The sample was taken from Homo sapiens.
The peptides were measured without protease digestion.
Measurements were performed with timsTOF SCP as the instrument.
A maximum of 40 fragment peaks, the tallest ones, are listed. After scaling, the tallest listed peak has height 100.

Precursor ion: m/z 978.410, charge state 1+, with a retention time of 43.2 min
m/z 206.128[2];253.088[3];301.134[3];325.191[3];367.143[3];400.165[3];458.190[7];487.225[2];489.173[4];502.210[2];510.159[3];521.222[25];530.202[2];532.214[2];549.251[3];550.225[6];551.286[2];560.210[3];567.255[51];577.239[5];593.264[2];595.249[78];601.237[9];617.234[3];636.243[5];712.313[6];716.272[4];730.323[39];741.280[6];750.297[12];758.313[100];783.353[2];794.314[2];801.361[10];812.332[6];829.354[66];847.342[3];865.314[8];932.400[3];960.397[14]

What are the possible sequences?
LDNDHYAM
ID confidence: 99%

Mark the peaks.
758.313 b6 | 595.249 b5 | 829.354 b7 | 567.255 a5 | 730.323 a6 | 521.222 y4 | 960.397 precursor-H2O | 750.297 y6 | 801.361 a7 | 865.314 y7 | 458.190 b4 | 812.332 b7-NH3 | 741.280 b6-NH3 | 577.239 b5-H2O | 636.243 y5 | 367.143 internal NDH | 301.134 internal HY | 530.202 internal NDHY

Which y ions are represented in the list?
y4, y5, y6 and y7.

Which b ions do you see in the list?
b4, b5, b6 and b7.